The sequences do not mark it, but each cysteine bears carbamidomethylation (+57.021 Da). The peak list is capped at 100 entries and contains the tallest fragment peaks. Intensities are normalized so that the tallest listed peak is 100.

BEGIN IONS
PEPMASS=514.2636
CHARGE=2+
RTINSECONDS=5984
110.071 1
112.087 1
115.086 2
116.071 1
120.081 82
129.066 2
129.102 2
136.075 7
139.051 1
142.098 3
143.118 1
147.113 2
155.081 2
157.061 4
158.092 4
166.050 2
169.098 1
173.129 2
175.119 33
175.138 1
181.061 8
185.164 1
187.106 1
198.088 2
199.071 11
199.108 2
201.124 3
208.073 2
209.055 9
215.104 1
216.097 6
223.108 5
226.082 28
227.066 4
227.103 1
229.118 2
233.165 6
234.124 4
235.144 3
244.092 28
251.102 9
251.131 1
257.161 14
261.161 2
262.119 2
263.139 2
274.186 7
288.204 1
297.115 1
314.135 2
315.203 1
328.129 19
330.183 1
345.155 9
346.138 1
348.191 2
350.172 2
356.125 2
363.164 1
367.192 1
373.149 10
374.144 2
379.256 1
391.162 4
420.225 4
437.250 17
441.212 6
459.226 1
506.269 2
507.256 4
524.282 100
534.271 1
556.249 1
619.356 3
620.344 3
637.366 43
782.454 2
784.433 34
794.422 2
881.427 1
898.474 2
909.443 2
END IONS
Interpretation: ENFLSYVR
Confidence: 0.99
Mods: none | Molecular formula: C47H70N12O14 | Monoisotopic mass: 1026.5134 Da | Precursor mass error: -0.8 ppm | Backbone bonds with an ion: 7 of 7
Labelled peaks: 524.282 y(4) | 120.081 immonium F | 637.366 y(5) | 784.433 y(6) | 175.119 y(1) | 244.092 b(2) | 226.082 b(2)-H2O | 437.250 y(3) | 257.161 y(2)-NH3 | 373.149 b(3)-H2O | 251.102 int. SY | 274.186 y(2) | 136.075 immonium Y | 233.165 int. FL-CO | 216.097 a(2) | 223.108 int. SY-CO | 507.256 y(4)-NH3 | 158.092 y(1)-NH3 | 227.066 b(2)-NH3 | 391.162 b(3) | 234.124 int. NF-CO | 420.225 y(3)-NH3 | 235.144 int. YV-CO | 619.356 y(5)-H2O | 620.344 y(5)-NH3 | 201.124 int. LS | 898.474 y(7) | 348.191 int. FLS | 350.172 int. SYV | 263.139 int. YV | 506.269 y(4)-H2O | 173.129 int. LS-CO | 261.161 int. FL | 262.119 int. NF | 330.183 int. FLS-H2O | 363.164 a(3) | 112.087 immonium R-NH3

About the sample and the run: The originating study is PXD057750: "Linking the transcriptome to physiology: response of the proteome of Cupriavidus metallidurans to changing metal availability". Species of origin: Cupriavidus metallidurans CH34. Recorded for this sample: medium: Tris-buffered mineral salt medium with sodium gluconate. Cleaved with trypsin. Spectra from Orbitrap Exploris 480, fragmentation method HCD.